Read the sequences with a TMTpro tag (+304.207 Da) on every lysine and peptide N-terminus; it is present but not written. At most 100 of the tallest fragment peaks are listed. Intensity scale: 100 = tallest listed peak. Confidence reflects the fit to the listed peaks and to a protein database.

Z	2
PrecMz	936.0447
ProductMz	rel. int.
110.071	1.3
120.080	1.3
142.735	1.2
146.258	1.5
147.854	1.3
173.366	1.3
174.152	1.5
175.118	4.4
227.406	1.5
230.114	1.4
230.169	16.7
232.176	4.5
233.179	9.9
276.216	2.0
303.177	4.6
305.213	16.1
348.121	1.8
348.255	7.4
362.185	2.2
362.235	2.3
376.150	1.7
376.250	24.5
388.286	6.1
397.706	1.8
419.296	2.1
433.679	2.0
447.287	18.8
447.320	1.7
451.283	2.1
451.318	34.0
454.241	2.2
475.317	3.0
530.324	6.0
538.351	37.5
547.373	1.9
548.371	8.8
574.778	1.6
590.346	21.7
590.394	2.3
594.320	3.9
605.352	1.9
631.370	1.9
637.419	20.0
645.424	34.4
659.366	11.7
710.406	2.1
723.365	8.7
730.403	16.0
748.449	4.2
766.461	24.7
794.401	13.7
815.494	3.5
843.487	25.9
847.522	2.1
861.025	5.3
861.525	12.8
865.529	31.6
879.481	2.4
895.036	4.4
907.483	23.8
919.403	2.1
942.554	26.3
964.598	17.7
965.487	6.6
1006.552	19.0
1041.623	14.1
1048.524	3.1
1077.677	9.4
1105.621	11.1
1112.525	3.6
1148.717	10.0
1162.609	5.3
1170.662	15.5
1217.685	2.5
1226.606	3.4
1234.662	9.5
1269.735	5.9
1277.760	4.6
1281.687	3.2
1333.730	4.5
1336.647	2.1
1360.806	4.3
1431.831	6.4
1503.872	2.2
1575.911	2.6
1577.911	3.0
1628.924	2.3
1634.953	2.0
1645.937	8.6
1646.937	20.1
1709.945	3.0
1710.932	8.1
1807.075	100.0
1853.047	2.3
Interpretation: AAM[+15.9949]EALVVEVSK
Conf.: 99%
Close rivals: none found
Modifications: oxidation on M3
Chemical formula: C70[13C]14H145N15[15N]4O25S
Calculated monoisotopic mass: 1870.0731 Da
Precursor error: +0.9 ppm
Matched intensity: 57%
Backbone bonds with an ion: 11 of 11
Protein's organism: Mus musculus
Neutral mass: 1870.075 Da
What each peak is: y2 (538.351); y1 (451.318); y5 (865.529); b7-64 (942.554); b6-64 (843.487); y4 (766.461); b1 (376.250); b6 (907.483); y3 (637.419); b7 (1006.552); b2 (447.287); y6 (964.598); whole tag (305.213); b5-64 (730.403); b9-64 (1170.662); b8-64 (1041.623); b5 (794.401); b4-64 (659.366); b8 (1105.621); y8 (1148.717); b9 (1234.662); y7 (1077.677); b4 (723.365); a1 (348.255); y11-64 (1431.831); b3-64 (530.324); b10-64 (1269.735); y9 (1277.760); b10 (1333.730); y10-64 (1360.806); y4-18 (748.449); b3 (594.320); a2 (419.296); y5-18 (847.522); int(AM[+15.9949]E) (348.121)

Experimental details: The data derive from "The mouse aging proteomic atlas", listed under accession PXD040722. Sample organism: Mus musculus. Recorded for this sample: strain: C57BL/6J; genotype: wild type; mixed in run: ages 6, 15, 24 and 30 months. The peptides come from proteins digested with trypsin. Data were collected on Orbitrap Fusion Lumos.